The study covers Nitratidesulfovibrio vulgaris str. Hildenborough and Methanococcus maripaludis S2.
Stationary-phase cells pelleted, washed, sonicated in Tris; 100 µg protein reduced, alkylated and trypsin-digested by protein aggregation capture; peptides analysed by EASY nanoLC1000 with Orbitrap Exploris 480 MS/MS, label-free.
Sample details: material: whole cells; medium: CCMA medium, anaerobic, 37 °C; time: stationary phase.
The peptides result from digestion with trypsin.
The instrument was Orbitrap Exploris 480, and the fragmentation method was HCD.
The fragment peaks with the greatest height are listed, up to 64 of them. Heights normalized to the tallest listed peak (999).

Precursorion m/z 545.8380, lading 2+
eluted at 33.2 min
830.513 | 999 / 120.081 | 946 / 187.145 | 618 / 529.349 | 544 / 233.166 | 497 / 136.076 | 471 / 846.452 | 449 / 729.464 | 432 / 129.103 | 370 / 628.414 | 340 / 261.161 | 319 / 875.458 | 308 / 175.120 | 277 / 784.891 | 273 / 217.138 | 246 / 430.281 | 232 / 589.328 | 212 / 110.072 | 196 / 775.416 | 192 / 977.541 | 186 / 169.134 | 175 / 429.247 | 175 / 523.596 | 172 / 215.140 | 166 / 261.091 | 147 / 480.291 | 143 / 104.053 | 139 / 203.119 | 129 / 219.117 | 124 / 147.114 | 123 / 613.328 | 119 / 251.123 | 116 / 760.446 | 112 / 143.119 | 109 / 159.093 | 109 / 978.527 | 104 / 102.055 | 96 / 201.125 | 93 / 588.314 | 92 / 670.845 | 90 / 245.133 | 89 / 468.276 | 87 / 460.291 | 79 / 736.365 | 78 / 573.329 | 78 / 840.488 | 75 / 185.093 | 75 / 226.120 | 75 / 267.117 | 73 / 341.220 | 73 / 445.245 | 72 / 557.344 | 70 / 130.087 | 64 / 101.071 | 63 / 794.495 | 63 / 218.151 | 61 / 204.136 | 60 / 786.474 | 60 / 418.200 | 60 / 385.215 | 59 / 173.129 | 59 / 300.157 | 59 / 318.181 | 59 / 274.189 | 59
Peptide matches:
1. LFTTVVAALR [0.99]
PTMs: none | Formula: C51H87N13O13 | Matched intensity: 40% | Backbone bonds with an ion: 6 of 9 | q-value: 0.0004 | Protein: Response regulator (DVU_0722, Q72E57) | Protein positions: 144-153 | Species: Nitratidesulfovibrio vulgaris | Order not fixed by the main ion series: L1-F2, A7-L9
Marked peaks:
m/z 120.081: imm(F)
m/z 175.120: y1
m/z 233.166: a2
m/z 261.161: b2
m/z 341.220: internal VVAA
m/z 430.281: y4
m/z 445.245: b4-H2O
m/z 480.291: y9-H2O^2+
m/z 529.349: y5
m/z 628.414: y6
m/z 729.464: y7
m/z 830.513: y8